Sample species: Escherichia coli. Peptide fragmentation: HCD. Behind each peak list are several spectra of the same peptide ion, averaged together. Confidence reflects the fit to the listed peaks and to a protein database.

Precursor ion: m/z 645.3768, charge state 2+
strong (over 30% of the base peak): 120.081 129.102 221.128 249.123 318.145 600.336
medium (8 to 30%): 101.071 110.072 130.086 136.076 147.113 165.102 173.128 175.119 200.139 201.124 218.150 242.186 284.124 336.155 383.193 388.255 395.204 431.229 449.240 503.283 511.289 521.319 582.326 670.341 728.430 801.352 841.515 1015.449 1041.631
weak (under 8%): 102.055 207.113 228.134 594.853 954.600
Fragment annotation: {"147.113": "y1", "218.150": "y2", "388.255": "y4", "503.283": "y5", "600.336": "y6", "728.430": "y7", "841.515": "y8", "954.600": "y9", "1041.631": "y10", "521.319": "y10^2", "594.853": "y11^2", "249.123": "b2", "336.155": "b3", "449.240": "b4", "129.102": "y1-18", "130.086": "y1-17", "200.139": "y2-18", "201.124": "y2-17", "318.145": "b3-18", "431.229": "b4-18", "221.128": "a2", "242.186": "internal IK", "284.124": "internal PN(+0.98)A", "383.193": "internal PN(+0.98)AV", "120.081": "Imm-F"}
Call: TFSIIKPN(+0.98)AVAK
How sure: confident
Molecular formula: C60H100N14O17; Intensity explained: 77%; Order taken from the database: A9-V10